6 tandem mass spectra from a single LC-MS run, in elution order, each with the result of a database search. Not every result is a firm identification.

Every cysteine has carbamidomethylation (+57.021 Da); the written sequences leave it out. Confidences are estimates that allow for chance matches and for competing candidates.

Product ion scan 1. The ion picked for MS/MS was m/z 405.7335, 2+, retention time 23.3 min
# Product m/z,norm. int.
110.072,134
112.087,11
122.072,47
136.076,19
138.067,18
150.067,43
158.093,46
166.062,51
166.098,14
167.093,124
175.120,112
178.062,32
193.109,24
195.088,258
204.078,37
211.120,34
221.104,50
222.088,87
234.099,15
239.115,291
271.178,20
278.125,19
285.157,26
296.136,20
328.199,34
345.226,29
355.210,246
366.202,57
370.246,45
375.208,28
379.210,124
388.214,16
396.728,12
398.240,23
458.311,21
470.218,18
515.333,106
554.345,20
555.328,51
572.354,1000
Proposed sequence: THGGLGLR
Certainty: 99%
Calculated monoisotopic mass: 809.4508 Da
Protein's organism: Homo sapiens
Assigned peaks:
175.120	y1+
345.226	y3+
458.311	y4+
515.333	y5+
572.354	y6+
355.210	y7++
239.115	b2+
296.136	b3+
158.093	y1-NH3+
271.178	y2-NH3+
328.199	y3-NH3+
555.328	y6-NH3+
221.104	b2-H2O+
278.125	b3-H2O+
211.120	a2+
396.728	parent-H2O++
167.093	internal HG-CO
195.088	internal HG
285.157	internal GGLG
110.072	imm. H
112.087	imm. R-NH3

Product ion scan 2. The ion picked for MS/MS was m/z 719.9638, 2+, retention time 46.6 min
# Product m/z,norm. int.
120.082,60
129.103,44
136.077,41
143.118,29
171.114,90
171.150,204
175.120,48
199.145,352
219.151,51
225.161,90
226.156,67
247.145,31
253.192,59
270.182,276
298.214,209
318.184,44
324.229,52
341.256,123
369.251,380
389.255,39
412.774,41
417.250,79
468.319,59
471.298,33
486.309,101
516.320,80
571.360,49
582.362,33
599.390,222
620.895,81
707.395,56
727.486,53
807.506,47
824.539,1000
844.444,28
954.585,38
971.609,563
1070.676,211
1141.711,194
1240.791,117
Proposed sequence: VVVAVFPKPLITR
Certainty: 99%
Calculated monoisotopic mass: 1437.9072 Da
Protein's organism: Homo sapiens
Assigned peaks:
175.120	y1+
389.255	y3+
599.390	y5+
727.486	y6+
824.539	y7+
412.774	y7++
971.609	y8+
486.309	y8++
1070.676	y9+
1141.711	y10+
571.360	y10++
1240.791	y11+
620.895	y11++
199.145	b2+
298.214	b3+
369.251	b4+
468.319	b5+
582.362	y5-NH3+
807.506	y7-NH3+
954.585	y8-NH3+
171.150	a2+
341.256	a4+
143.118	internal VA-CO
171.114	internal VA
219.151	internal VF-CO
226.156	internal PK
247.145	internal VF
270.182	internal VVA
318.184	internal AVF
324.229	internal PLI
417.250	internal VAVF
120.082	imm. F

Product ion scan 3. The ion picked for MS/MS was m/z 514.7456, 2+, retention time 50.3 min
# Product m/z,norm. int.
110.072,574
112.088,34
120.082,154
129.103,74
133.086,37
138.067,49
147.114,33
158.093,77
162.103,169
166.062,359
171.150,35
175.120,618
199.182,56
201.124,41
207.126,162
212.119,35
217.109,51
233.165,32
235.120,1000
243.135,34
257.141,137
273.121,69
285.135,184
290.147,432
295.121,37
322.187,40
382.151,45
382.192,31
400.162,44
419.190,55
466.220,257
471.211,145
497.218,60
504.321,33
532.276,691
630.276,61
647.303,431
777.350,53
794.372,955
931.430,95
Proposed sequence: PHFDLEDR
Certainty: 99%
Calculated monoisotopic mass: 1027.4723 Da
Protein's organism: Homo sapiens
Assigned peaks:
175.120	y1+
290.147	y2+
419.190	y3+
532.276	y4+
647.303	y5+
794.372	y6+
931.430	y7+
466.220	y7++
235.120	b2+
382.192	b3+
497.218	b4+
158.093	y1-NH3+
273.121	y2-NH3+
630.276	y5-NH3+
777.350	y6-NH3+
217.109	b2-H2O+
207.126	a2+
243.135	internal LE
257.141	internal HF-CO
285.135	internal HF
400.162	internal HFD
110.072	imm. H
112.088	imm. R-NH3
120.082	imm. F

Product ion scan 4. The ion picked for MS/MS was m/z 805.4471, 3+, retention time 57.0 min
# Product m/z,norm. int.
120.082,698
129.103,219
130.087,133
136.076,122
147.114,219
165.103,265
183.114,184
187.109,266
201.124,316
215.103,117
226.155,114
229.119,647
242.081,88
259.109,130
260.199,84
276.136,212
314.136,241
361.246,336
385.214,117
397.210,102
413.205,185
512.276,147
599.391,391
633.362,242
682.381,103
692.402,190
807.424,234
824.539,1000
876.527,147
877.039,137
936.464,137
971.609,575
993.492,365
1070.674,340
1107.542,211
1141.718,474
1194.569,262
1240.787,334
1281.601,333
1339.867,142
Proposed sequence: FQGNTNPTDVVVAVFPKPLITR via the M+1 peak
Certainty: 50%
Close rivals: FQGN[Deamidated]TNPTDVVVAVFPKPLITR 20%; FQGNTN[Deamidated]PTDVVVAVFPKPLITR 20%
Protein's organism: Homo sapiens
Assigned peaks for the leading candidate:
599.391	y5+
824.539	y7+
971.609	y8+
1070.674	y9+
1141.718	y10+
1240.787	y11+
1339.867	y12+
876.527	y16++
276.136	b2+
259.109	b2-NH3+
187.109	internal DV-CO
215.103	internal DV
226.155	internal PK
314.136	internal PTD
413.205	internal PTDV
512.276	internal PTDVV
120.082	imm. F

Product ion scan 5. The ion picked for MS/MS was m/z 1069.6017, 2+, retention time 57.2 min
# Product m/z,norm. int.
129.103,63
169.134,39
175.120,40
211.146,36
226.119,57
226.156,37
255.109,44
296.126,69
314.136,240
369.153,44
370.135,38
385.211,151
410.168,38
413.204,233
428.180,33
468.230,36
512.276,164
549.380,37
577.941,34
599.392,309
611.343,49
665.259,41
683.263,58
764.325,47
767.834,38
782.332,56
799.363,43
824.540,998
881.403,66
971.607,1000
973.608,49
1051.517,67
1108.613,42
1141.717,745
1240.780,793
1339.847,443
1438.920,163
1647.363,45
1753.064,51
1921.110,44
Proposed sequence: GNTNPTDVVVAVFPKPLITR
Certainty: 90%
Calculated monoisotopic mass: 2137.1895 Da
Protein's organism: Homo sapiens
Assigned peaks:
175.120	y1+
599.392	y5+
824.540	y7+
971.607	y8+
1141.717	y10+
1240.780	y11+
1339.847	y12+
1438.920	y13+
799.363	b8+
255.109	b3-H2O+
369.153	b4-H2O+
370.135	b4-NH3+
683.263	b7-NH3+
782.332	b8-NH3+
881.403	b9-NH3+
1051.517	b11-NH3+
211.146	internal PL
226.156	internal PK
296.126	internal PTD-H2O
314.136	internal PTD
413.204	internal PTDV
428.180	internal NPTD
512.276	internal PTDVV
549.380	internal PKPLI
611.343	internal PTDVVV

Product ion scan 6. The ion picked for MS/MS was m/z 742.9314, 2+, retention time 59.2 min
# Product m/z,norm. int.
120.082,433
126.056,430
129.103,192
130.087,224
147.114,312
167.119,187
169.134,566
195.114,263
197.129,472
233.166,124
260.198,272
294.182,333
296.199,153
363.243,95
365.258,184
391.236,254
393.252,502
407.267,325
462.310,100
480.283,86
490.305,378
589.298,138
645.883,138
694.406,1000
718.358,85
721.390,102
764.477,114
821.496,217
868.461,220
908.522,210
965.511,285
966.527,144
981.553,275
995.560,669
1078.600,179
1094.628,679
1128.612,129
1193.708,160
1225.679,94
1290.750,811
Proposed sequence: PPPVVSSGPFLFIK
Certainty: 99%
Calculated monoisotopic mass: 1483.8439 Da
Protein's organism: Homo sapiens
Assigned peaks:
147.114	y1+
260.198	y2+
407.267	y3+
764.477	y6+
821.496	y7+
908.522	y8+
995.560	y9+
1094.628	y10+
1193.708	y11+
1290.750	y12+
645.883	y12++
694.406	y13++
195.114	b2+
391.236	b4+
490.305	b5+
721.390	b8+
965.511	b10+
1078.600	b11+
1225.679	b12+
129.103	y1-H2O+
130.087	y1-NH3+
167.119	a2+
363.243	a4+
462.310	a5+
169.134	internal PV-CO
197.129	internal PV
294.182	internal PPV
296.199	internal PVV
393.252	internal PPVV
480.283	internal PPVVS
120.082	imm. F

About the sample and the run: The sample analysed here came from Homo sapiens. The fragments were produced by HCD.